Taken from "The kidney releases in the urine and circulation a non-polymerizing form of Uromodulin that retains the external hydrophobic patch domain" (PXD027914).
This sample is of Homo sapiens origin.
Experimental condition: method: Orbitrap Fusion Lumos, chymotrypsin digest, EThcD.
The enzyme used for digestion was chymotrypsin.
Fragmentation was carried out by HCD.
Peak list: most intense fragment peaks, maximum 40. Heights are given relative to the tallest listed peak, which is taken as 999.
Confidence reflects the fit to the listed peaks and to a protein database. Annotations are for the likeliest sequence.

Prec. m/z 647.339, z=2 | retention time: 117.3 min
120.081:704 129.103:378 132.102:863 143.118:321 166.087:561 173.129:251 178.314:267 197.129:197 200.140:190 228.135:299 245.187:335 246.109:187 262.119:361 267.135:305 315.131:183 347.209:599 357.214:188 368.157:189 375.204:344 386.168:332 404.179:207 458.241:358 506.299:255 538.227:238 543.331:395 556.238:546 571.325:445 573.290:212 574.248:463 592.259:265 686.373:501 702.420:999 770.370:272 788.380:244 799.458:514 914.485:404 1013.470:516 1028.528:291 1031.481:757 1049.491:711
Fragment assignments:
immonium F	120.08
y(1)	132.10
int(PV)	197.13
int(GGI)	228.14
y(2)	245.19
b(3)	246.11
int(FGG)	262.12
b(4)-H2O	315.13
int(FGGI)	375.20
b(5)-H2O	386.17
b(5)	404.18
int(PVFGG)	458.24
y(5)	506.30
int(PVFGGI)	571.33
b(7)-H2O	574.25
b(7)	592.26
y(7)	702.42
b(9)-H2O	770.37
b(9)	788.38
b(12)-H2O	1031.48
b(12)	1049.49
Candidate: SGTSASTPVFGGIL, probability 0.90
Modifications: none; Chemical formula: C57H92N14O20; Calculated mass: 1292.6612 Da; Backbone bonds with an ion: 6 of 13; From protein: Tripeptidyl-peptidase 1 (TPP1, O14773); Precursor neutral mass: 1292.663 Da; Order taken from the database: S1-T3, S4-A5, S6-T7, P8-V9, F10-G12